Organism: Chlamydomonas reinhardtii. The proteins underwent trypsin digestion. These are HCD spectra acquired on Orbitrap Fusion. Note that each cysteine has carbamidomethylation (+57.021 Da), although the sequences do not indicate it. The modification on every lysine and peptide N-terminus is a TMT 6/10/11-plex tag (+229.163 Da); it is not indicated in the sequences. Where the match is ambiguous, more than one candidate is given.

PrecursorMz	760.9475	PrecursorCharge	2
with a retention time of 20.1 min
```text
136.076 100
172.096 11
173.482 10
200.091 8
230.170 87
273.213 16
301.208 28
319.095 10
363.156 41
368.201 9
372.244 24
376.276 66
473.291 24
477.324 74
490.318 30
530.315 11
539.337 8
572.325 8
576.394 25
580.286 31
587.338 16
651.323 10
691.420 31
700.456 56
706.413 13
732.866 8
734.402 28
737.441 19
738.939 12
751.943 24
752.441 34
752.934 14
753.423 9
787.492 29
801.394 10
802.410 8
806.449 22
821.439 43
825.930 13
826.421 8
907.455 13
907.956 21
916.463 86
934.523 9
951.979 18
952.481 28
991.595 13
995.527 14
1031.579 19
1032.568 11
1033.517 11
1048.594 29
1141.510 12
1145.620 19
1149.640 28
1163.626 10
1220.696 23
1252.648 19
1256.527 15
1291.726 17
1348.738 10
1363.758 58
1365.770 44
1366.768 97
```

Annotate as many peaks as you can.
[(376.276, "y1 +K"), (490.318, "y2 +N"), (700.456, "y4 +PI"), (787.492, "y5 +S"), (991.595, "y7 +GF"), (1048.594, "y8 +G"), (1149.640, "y9 +T"), (1220.696, "y10 +A"), (301.208, "b1 +A"), (372.244, "b2 +A"), (473.291, "b3 +T"), (530.315, "b4 +G"), (587.338, "b5 +G"), (734.402, "b6 +F"), (821.439, "b7 +S"), (1031.579, "b9 +PI"), (1145.620, "b10 +N"), (273.213, "a1"), (706.413, "a6"), (751.943, "precursor-H2O++"), (752.441, "precursor-NH3++"), (230.170, "tag ion")]

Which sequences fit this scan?
AATGGFSPINK - secure, 99%

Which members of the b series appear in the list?
b1, b2, b3, b4, b5, b6, b7, b9 and b10.

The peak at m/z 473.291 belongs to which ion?
Ion: b3. m/z: 473.291. Corresponds to the first 3 residues (AAT), charge 1+.

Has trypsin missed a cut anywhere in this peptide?
None present.